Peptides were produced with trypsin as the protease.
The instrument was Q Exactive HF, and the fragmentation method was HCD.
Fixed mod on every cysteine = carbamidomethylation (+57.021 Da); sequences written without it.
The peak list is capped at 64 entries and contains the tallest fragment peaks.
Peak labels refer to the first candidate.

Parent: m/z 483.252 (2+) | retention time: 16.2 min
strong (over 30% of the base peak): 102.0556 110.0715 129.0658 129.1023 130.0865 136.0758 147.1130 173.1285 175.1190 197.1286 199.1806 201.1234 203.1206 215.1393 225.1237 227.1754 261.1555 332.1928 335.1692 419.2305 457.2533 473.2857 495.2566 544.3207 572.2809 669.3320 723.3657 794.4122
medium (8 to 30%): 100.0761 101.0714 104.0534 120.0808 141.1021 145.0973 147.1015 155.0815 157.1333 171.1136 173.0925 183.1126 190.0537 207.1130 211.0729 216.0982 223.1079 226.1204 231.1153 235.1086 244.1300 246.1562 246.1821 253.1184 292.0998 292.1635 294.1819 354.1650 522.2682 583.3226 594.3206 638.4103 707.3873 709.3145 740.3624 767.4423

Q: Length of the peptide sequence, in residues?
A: A total of 8 residues.

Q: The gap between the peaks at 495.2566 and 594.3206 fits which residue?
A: The residue mass of valine (V) is 99.0684, which matches the gap of 99.0640.

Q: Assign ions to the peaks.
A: a1 at 102.06 | y1-18 at 129.10 | y1-17 at 130.09 | Y immonium at 136.08 | y1 at 147.11 | a2 at 215.14 | b2-18 at 225.12 | y2-17 at 244.13 | y2 at 261.16 | y3 at 332.19 | b3-18 at 354.17 | y4 at 495.26 | y5 at 594.32 | y6 at 723.37

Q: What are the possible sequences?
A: EIEVYANK
Estimated probability: 99%

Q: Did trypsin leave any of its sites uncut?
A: There are none.

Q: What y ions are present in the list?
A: y1, y2, y3, y4, y5 and y6.

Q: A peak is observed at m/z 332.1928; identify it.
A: m/z 332.1928 is y3: the last 3 residues (ANK), charge 1+.